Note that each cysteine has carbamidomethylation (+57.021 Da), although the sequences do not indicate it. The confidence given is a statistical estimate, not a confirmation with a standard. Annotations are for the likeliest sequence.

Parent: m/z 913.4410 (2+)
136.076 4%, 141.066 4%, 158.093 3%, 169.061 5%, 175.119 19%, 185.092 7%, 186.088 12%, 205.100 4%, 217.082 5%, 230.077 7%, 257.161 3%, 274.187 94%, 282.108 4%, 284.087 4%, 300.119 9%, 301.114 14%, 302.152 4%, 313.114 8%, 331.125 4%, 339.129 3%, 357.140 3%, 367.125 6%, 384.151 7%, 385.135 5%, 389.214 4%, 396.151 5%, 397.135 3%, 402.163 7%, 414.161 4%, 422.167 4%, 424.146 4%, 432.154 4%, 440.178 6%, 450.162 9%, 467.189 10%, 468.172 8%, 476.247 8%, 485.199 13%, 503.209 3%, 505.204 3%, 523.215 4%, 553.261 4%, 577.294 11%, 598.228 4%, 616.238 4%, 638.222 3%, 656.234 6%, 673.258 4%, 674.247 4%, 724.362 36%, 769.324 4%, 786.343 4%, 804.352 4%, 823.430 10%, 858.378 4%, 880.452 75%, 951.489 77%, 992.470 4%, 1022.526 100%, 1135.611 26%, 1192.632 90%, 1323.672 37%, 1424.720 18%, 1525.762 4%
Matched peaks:
175.119 y(1)
274.187 y(2)
389.214 y(3)
476.247 y(4)
577.294 y(5)
724.362 y(6)
823.430 y(7)
880.452 y(8)
951.489 y(9)
1022.526 y(10)
1135.611 y(11)
1192.632 y(12)
1323.672 y(13)
1424.720 y(14)
1525.762 y(15)
186.088 b(2)
301.114 b(3)
402.163 b(4)
503.209 b(5)
804.352 b(8)
257.161 y(2)-NH3
169.061 b(2)-NH3
284.087 b(3)-NH3
384.151 b(4)-H2O
385.135 b(4)-NH3
485.199 b(5)-H2O
616.238 b(6)-H2O
673.258 b(7)-H2O
674.247 b(7)-NH3
786.343 b(8)-H2O
158.093 a(2)
217.082 internal DT
230.077 internal ND
302.152 internal MGL
313.114 internal NDT-H2O
331.125 internal NDT
Shortlist:
1. ANDTTMGLAAGVFTSDVR [secure]
Molecular formula: C76H124N22O28S | Calculated mass: 1824.8676 Da | Cleavages seen: 16 of 17 | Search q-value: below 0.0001 | Residues whose order the peaks leave open: A1-N2

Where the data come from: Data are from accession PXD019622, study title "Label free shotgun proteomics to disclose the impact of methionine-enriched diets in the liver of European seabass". This sample is of Dicentrarchus labrax origin. Experimental condition: material: liver; time: 85 days of feeding. Digested with trypsin. Instrument | Q Exactive.